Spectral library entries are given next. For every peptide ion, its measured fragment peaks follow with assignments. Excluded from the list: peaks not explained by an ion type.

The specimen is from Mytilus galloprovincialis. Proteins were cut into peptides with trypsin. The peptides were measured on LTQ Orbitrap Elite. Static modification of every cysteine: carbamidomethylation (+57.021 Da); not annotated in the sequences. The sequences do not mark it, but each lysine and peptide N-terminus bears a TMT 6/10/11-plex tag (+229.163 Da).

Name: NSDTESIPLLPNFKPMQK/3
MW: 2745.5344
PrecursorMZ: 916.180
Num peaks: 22
230.168 100 intact tag
316.217 4 a1
325.187 4 int(LPN)
344.211 10 b1
376.273 9 y1
504.329 15 y2
546.266 25 b3
635.372 8 y3
647.317 8 b4
716.425 11 int(PNFK)
724.423 9 y8^2+
732.422 72 y4
776.356 30 b5
835.393 10 a6
845.378 44 b6-H2O
863.388 94 b6
948.479 22 a7
958.458 21 b7-H2O
976.469 35 b7
1089.669 11 y5
1186.606 13 b9
1447.829 28 y8
Estimated confidence: 99%

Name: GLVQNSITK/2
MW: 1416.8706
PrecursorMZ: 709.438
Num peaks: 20
101.070 6 imm. Q
230.169 100 intact tag
259.195 7 a1
287.190 38 b1
372.278 39 a2
376.273 26 y1
400.273 59 b2
471.345 16 a3
477.319 24 y2
499.340 34 b3
590.400 11 y3
627.397 20 b4
677.434 17 y4
741.439 20 b5
791.477 14 y5
800.480 12 a6
828.470 16 b6
919.535 24 y6
941.545 10 b7
1018.601 9 y7
Estimated confidence: 99%

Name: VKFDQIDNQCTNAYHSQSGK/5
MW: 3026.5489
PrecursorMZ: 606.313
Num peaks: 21
101.070 3 imm. Q
110.070 19 imm. H
133.042 4 imm. C(cam)
136.075 4 imm. Y
230.168 33 intact tag
287.134 3 int(TNA)
329.237 3 b1
343.749 5 b2^2+
376.273 15 y1
417.283 4 b3^2+
427.734 4 y6-H2O^2+
433.294 7 y2
436.740 7 y6^2+
520.325 14 y3
648.382 7 y4
735.414 38 y5
872.473 11 y6
948.584 100 b4
1048.647 6 a5
1076.642 61 b5
1304.749 38 b7
Estimated confidence: 99%

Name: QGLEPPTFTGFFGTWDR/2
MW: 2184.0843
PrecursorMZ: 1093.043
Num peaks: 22
120.080 36 imm. F
159.091 31 imm. W
175.118 60 y1
230.168 94 intact tag
273.118 18 y2-NH3
288.133 12 int(FTG-H2O)
306.143 17 int(FTG)
330.231 41 a1
358.226 53 b1
387.252 13 a2
415.248 100 b2
443.225 14 int(PPTF)
500.335 78 a3
528.330 57 b3
544.273 14 int(PPTFT)
629.377 37 a4
634.291 14 y5
657.372 78 b4
781.361 15 y6
1233.550 13 y10
1334.611 21 y11
1528.707 100 y13
Estimated confidence: 99%

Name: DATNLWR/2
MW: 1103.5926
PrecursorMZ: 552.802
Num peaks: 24
112.086 7 imm. R-NH3
158.092 14 y1-NH3
159.091 88 imm. W
175.119 74 y1
230.170 59 intact tag
287.135 6 int(ATN)
344.171 24 y2-NH3
345.196 25 b1
361.198 12 y2
388.239 7 a2
416.234 26 b2
474.281 6 y3
489.287 8 a3
499.270 11 b3-H2O
517.281 37 b3
571.297 7 y4-NH3
603.329 29 a4
613.314 8 b4-H2O
631.323 100 b4
689.369 6 y5
716.416 22 a5
744.409 22 b5
760.408 52 y6
1104.595 30 precursor
Estimated confidence: 99%